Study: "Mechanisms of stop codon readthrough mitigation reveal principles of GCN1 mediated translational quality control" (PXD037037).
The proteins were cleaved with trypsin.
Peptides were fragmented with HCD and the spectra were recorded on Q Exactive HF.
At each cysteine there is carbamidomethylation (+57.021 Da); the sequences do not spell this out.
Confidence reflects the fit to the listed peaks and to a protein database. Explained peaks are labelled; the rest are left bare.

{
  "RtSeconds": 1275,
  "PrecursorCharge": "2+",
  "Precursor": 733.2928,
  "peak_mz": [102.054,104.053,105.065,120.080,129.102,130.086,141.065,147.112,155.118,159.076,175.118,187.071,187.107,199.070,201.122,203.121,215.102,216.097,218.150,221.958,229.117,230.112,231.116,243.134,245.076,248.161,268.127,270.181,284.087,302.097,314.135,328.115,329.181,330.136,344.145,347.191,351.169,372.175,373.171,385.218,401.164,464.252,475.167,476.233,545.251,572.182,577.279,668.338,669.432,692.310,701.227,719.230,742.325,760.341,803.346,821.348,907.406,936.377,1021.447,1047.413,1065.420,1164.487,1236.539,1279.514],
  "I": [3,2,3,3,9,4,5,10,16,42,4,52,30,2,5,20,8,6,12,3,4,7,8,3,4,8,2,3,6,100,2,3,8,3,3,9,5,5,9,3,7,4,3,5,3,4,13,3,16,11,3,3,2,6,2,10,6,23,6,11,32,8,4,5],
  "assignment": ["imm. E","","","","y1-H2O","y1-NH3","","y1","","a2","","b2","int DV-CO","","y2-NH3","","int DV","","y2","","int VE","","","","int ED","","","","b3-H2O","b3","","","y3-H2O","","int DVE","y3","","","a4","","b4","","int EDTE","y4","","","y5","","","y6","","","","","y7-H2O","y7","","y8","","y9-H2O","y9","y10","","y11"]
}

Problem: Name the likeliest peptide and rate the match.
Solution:
* DADVEDEDTEEAK (0.99)
Looks chimeric with: VMSQNFTNCHTK, charge 2, m/z 733.83; its peaks: 231.12 = b2 | 248.16 = y2 | 385.22 = y3 | 545.25 = y4 | 760.34 = y6 | 907.41 = y7 | 1021.45 = y8 | 1236.54 = y10